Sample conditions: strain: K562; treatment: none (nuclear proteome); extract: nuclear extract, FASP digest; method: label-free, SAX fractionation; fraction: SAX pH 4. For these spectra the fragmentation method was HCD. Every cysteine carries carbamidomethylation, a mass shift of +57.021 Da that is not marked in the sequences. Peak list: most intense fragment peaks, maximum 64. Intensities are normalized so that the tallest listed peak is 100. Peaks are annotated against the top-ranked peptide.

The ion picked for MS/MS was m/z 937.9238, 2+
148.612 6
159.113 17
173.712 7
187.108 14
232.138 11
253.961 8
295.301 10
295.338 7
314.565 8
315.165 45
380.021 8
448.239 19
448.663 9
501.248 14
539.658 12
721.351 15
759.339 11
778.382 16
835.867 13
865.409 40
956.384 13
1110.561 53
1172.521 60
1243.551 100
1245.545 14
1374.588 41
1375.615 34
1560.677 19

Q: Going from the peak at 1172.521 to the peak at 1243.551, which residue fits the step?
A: Subtraction gives 71.030, which matches the residue mass of alanine (A) (71.037).

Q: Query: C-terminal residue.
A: K, that is, lysine.

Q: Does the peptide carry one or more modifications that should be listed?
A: No reportable modification.

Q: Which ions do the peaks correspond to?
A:
448.239 → y4
721.351 → y6 +SW
778.382 → y7 +G
865.409 → y8 +S
1172.521 → y11 +GSY
1243.551 → y12 +A
1374.588 → y13 +M
1560.677 → y14 +W
187.108 → b2 +SV
315.165 → b3 +Q
501.248 → b4 +W
835.867 → y15-H2O²⁺
159.113 → a2

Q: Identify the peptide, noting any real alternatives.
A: SVQWMAGSYSGSWTEAK
Match confidence: confident, 99%

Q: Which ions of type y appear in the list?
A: y4, y6, y7, y8, y11, y12, y13 and y14.

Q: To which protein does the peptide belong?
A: Nipped-B-like protein (NIPBL, Q6KC79), residues 2736 to 2752.